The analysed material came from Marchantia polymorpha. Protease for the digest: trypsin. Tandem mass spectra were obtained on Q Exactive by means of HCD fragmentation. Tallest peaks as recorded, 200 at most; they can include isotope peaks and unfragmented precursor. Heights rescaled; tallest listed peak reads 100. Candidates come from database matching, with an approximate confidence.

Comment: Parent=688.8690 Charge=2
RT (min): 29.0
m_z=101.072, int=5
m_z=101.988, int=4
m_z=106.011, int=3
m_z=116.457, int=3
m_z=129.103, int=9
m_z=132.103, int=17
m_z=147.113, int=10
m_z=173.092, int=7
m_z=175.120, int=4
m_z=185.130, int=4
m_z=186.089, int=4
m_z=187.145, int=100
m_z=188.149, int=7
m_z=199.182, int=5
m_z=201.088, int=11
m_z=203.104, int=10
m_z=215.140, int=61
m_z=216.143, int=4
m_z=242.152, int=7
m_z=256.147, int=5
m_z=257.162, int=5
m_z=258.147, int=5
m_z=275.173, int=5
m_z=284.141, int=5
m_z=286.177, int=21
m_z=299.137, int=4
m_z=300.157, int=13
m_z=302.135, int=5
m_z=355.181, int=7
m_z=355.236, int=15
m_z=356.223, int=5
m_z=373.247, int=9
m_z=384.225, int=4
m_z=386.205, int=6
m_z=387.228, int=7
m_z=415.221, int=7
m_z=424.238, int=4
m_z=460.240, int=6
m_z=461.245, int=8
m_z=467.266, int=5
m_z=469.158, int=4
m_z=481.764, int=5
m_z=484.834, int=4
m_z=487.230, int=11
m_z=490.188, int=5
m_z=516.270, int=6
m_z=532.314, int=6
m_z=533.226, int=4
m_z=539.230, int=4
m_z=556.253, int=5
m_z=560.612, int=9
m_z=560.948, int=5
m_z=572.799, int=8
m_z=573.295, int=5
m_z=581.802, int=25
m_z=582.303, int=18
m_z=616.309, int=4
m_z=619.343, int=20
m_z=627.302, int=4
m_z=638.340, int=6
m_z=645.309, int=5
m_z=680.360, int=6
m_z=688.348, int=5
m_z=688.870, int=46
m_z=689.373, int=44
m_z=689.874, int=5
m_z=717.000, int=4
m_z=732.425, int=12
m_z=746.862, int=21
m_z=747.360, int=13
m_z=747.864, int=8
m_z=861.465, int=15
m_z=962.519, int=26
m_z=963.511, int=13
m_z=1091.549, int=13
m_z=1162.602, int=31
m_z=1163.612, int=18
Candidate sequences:
- TLAETEISKEQK - confident
PTMs: none; Calculated mass: 1375.7195 Da; Error: +2.9 ppm; Share of listed intensity explained: 69%; Observed mass: 1375.723 Da; Specificity: one end was not made by the enzyme
Fragment assignments:
147.113 y1
275.173 y2
532.314 y4
619.343 y5
732.425 y6
861.465 y7
962.519 y8
481.764 y8++
1091.549 y9
1162.602 y10
581.802 y10++
638.340 y11++
215.140 b2
286.177 b3
415.221 b4
516.270 b5
645.309 b6
129.103 y1-H2O
257.162 y2-H2O
258.147 y2-NH3
386.205 y3-H2O
572.799 y10-H2O++
627.302 b6-H2O
187.145 a2
387.228 a4
680.360 parent-NH3++
688.870 parent++
173.092 internal AE-CO
185.130 internal LA
201.088 internal AE
302.135 internal AET
101.072 imm Q
188.149 a2 13C
216.143 b2 13C
582.303 y10++ 13C
689.373 parent++ 13C
689.874 parent++ 13C2
1163.612 y10 13C